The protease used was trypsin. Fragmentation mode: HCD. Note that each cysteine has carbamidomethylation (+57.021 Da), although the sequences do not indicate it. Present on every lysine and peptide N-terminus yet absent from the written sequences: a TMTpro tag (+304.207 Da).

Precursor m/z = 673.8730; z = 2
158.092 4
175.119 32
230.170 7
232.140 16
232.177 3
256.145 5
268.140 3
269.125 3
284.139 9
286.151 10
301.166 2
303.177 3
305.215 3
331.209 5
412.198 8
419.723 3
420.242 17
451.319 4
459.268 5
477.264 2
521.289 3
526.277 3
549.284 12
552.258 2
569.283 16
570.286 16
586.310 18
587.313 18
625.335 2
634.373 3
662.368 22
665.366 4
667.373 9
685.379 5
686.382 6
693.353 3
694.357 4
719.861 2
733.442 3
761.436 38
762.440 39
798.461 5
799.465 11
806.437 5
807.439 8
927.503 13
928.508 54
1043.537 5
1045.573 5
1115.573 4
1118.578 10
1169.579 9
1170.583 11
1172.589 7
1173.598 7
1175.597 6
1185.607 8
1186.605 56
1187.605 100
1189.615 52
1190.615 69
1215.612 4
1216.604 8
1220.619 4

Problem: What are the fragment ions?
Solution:
175.119 → y1 +R
303.177 → y2 +Q
586.310 → y4 +PW
685.379 → y5 +V
798.461 → y6 +I
927.503 → y7 +E
420.242 → b1 +D
549.284 → b2 +E
662.368 → b3 +I
761.436 → b4 +V
158.092 → y1-NH3
286.151 → y2-NH3
569.283 → y4-NH3
521.289 → a2
634.373 → a3
733.442 → a4
665.366 → prec-NH3++
412.198 → internal PWQ
305.215 → tag ion

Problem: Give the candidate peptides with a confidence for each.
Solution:
1. DEIVPWQR, secure, 99%

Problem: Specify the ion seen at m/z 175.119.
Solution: m/z: 175.119 | Ion: y1 | Description: the last residue (R), charge 1+

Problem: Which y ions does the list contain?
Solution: y1, y2, y4, y5, y6 and y7.